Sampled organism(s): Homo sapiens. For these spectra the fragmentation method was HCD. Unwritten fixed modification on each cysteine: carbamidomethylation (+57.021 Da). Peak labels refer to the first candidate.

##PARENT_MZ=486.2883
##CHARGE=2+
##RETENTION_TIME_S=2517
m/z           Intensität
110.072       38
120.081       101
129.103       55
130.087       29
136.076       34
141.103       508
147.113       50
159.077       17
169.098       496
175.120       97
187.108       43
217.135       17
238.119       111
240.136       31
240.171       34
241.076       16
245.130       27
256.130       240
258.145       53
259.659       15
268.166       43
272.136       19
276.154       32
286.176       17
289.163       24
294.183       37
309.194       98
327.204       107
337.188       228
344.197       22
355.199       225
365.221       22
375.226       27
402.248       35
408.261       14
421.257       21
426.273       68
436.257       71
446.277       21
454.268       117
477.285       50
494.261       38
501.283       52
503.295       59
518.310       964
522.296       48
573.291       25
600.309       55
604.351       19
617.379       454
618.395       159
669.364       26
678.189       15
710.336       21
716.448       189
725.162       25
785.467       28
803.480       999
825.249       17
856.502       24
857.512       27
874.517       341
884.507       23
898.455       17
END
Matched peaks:
| m/z | ion |
|---|---|
| 175.120 | y1 |
| 421.257 | y3 |
| 518.310 | y4 |
| 259.659 | y4^2 |
| 617.379 | y5 |
| 309.194 | y5^2 |
| 716.448 | y6 |
| 803.480 | y7 |
| 402.248 | y7^2 |
| 874.517 | y8 |
| 169.098 | b2 |
| 256.130 | b3 |
| 355.199 | b4 |
| 454.268 | b5 |
| 501.283 | y4-NH3 |
| 785.467 | y7-H2O |
| 856.502 | y8-H2O |
| 238.119 | b3-H2O |
| 337.188 | b4-H2O |
| 436.257 | b5-H2O |
| 141.103 | a2 |
| 327.204 | a4 |
| 426.273 | a5 |
| 477.285 | parent-H2O^2 |
| 159.077 | int AS |
| 187.108 | int SV |
| 217.135 | int PF-CO |
| 240.136 | int ASV-H2O |
| 245.130 | int PF |
| 258.145 | int ASV |
| 268.166 | int SVV-H2O |
| 286.176 | int SVV |
| 344.197 | int VPF |
| 120.081 | Imm-F |
| 857.512 | y8-H2O M+1 |
Top hit: PASVVPFVR, probability 99%
Modified residues: none; Formula: C46H74N12O11; Calculated mass: 970.5600 Da; Species: Homo sapiens; Neutral mass: 970.562 Da; Order not fixed by the main ion series: F7-V8